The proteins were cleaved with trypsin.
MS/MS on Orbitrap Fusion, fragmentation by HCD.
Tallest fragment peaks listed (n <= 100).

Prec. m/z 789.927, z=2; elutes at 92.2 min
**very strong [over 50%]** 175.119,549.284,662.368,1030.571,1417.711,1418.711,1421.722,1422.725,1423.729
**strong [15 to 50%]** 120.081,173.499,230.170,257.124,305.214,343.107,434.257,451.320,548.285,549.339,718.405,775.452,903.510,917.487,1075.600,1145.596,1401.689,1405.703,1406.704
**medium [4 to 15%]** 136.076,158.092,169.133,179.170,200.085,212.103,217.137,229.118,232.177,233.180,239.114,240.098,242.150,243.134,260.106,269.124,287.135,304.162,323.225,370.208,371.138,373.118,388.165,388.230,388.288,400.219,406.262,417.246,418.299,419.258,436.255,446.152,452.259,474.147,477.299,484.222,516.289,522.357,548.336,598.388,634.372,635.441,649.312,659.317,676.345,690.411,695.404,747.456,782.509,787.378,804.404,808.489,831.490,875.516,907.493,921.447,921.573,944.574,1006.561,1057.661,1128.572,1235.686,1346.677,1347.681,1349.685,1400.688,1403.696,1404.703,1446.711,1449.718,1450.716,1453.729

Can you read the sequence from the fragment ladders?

For the precursor at m/z 789.927 in charge state 2+, the neutral mass is 1577.839 Da.

In the y series, reading runs from the C-terminus and begins at water plus a proton (19.018):
y1 175.119: +156.101 = R
y2 304.162: +129.043 = E
y3 417.246: +113.084 = L/I
y4 548.285: +131.039 = M
y5 676.345: +128.060 = Q
y6 804.404: +128.059 = Q
y7 917.487: +113.083 = L/I
y8 1030.571: +113.084 = L/I
y9 1145.596: +115.025 = D
Step from the last y ion to MH+: 433.25 = E with the terminal +304.21

The b-ion series, read from the N-terminus, with a start of 1.007 (one proton):
b1 434.257: +433.250 = E with the terminal +304.21
b2 549.284: +115.027 = D
b3 662.368: +113.084 = L/I
b4 775.452: +113.084 = L/I
b5 903.510: +128.058 = Q

It matches (+304.21)-EDLLQQMLER, which is 1577.841 Da by calculation. The mass differences alone cannot distinguish L from I.

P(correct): 99%
Peaks accounted for: 158.092 y1-NH3+, 175.119 y1+, 287.135 y2-NH3+, 304.162 y2+, 305.214 whole tag, 370.208 internal-LQQ, 388.165 internal-QQM, 400.219 y3-NH3+, 406.262 a1+, 417.246 y3+, 434.257 b1+, 548.285 y4+, 549.284 b2+, 634.372 a3+, 659.317 y5-NH3+, 662.368 b3+, 676.345 y5+, 747.456 a4+, 775.452 b4+, 787.378 y6-NH3+, 804.404 y6+, 875.516 a5+, 903.510 b5+, 917.487 y7+, 1030.571 y8+, 1128.572 y9-NH3+, 1145.596 y9+